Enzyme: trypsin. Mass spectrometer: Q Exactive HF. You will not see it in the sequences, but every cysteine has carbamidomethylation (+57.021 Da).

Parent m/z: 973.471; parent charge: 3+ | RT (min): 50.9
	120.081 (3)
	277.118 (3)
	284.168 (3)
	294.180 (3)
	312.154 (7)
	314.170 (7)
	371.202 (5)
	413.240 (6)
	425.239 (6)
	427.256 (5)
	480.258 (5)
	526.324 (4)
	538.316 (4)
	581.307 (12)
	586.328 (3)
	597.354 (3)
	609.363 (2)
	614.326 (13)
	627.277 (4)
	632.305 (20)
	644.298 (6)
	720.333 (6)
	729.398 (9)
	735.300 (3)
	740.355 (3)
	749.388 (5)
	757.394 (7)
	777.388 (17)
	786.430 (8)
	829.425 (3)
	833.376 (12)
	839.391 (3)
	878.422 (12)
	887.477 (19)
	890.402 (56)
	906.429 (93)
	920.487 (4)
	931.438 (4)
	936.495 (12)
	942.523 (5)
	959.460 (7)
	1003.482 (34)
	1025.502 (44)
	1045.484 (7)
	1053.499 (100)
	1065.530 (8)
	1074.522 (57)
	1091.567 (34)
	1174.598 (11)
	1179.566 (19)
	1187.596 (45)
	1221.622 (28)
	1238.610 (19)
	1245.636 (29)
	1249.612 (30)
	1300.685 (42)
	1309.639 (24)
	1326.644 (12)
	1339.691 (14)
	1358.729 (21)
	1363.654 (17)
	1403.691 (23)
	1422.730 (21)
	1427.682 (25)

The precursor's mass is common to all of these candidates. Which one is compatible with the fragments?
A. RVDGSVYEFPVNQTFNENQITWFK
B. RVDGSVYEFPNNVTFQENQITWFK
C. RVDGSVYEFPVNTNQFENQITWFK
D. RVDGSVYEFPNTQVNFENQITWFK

A, RVDGSVYEFPVNQTFNENQITWFK. Matched b and y ions stand at 15 for A, 10 for B, 12 for C and 11 for D.

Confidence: 99%
Explained peaks: 1053.499 is b9+; 906.429 is b8+; 1025.502 is a9+; 1249.612 is b11+; 1221.622 is a11+; 1427.682 is y11+; 1309.639 is y10-NH3+; 1179.566 is y9+; 1363.654 is b12+; 777.388 is b7+; 614.326 is b6+; 1326.644 is y10+; 936.495 is y7+; 581.307 is y4+; 1065.530 is y8+; 749.388 is a7+; 480.258 is y3+; 371.202 is b3+; 120.081 is b2-NH3++; 586.328 is a6+; 294.180 is y2+